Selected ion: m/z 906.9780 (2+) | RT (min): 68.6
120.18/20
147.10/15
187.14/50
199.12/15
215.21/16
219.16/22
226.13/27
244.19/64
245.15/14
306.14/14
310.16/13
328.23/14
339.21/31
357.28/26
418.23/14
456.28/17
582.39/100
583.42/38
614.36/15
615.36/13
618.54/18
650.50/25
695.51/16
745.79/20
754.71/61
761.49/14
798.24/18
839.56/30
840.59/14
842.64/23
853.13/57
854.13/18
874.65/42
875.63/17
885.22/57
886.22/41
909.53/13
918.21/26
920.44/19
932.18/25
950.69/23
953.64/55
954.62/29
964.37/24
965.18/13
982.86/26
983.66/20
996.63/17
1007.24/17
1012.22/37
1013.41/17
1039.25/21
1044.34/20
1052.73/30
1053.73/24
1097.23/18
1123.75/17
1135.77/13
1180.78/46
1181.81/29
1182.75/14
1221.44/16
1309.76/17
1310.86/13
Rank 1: FASPTEGAVNGSLPQLPK
Conf.: 0.99
Molecular formula: C81H129N21O26
Error: -0.2 ppm
Share of listed intensity explained: 46%
Cleavages seen: 13 of 17
Protein: Oxidoreductase, 2OG-Fe(II) oxygenase family protein (TGME49_290920, S8G8I7)
Location: 664-681
Organism: Toxoplasma gondii
Fragment assignments: 147.10: y(1), 219.16: b(2), 226.13: y(2)-18, 244.19: y(2), 306.14: b(3), 339.21: y(3)-18, 357.28: y(3), 582.39: y(5), 583.42: y(5) 13C, 695.51: y(6), 754.71: y(15)^2+, 761.49: b(8), 798.24: y(16)^2+, 839.56: y(8), 840.59: y(8) 13C, 953.64: y(9), 954.62: y(9) 13C, 1052.73: y(10), 1053.73: y(10) 13C, 1123.75: y(11), 1180.78: y(12), 1181.81: y(12) 13C, 1309.76: y(13), 1310.86: y(13) 13C

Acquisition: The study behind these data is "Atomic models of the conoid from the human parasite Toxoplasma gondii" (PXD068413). Species of origin: Toxoplasma gondii. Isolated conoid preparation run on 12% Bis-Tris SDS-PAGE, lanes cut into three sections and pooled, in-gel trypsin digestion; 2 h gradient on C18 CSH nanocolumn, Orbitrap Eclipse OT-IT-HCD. Digested with trypsin. The data come from Orbitrap Eclipse. Fragment masses are of low resolution, good to about 0.5 m/z.